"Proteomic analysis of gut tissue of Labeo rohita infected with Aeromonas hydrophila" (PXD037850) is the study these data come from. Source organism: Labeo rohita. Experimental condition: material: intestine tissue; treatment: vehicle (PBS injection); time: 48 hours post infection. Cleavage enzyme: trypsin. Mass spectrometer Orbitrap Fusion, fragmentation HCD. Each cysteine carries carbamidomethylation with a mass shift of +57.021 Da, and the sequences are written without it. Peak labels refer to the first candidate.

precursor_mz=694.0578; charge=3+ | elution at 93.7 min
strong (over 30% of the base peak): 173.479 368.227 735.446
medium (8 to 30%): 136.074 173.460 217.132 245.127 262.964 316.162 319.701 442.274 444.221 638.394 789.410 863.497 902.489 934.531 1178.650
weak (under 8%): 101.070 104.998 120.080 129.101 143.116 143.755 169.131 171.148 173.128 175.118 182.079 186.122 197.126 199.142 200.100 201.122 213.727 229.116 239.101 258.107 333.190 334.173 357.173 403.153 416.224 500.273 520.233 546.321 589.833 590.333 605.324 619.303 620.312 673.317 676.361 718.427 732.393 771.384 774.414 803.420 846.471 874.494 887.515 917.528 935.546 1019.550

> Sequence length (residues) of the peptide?
The peptide has 19 residues.

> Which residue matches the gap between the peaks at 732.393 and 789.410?
Gap of 57.017 observed, consistent with residue mass 57.021 for glycine (G).

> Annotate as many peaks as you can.
y1 +R at 175.118, y4 +GPL at 442.274, y6 +PV at 638.394, y6++ at 319.701, y7 +P at 735.446, y7++ at 368.227, y8 +Q at 863.497, y9 +A at 934.531, y11 +PF at 1178.650, y11++ at 589.833, b2 +VV at 199.142, b5 +EQY at 619.303, b6 +L at 732.393, b7 +G at 789.410, b8 +I at 902.489, y8-NH3 at 846.471, a2 at 171.148, a8 at 874.494, internal PV-CO at 169.131, internal PV at 197.126, internal AQ at 200.100, internal VE-CO at 201.122, internal PF-CO at 217.132, internal VE at 229.116, internal PF at 245.127, internal EQ at 258.107, internal PFA at 316.162, internal YLG at 334.173, internal VEQ at 357.173, internal PFAQ at 444.221, internal VEQY at 520.233, Imm-Q at 101.070, Imm-F at 120.080, Imm-Y at 136.074, y11++ 13C at 590.333

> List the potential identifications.
1. VVEQYLGIPFAQPPVGPLR - near certain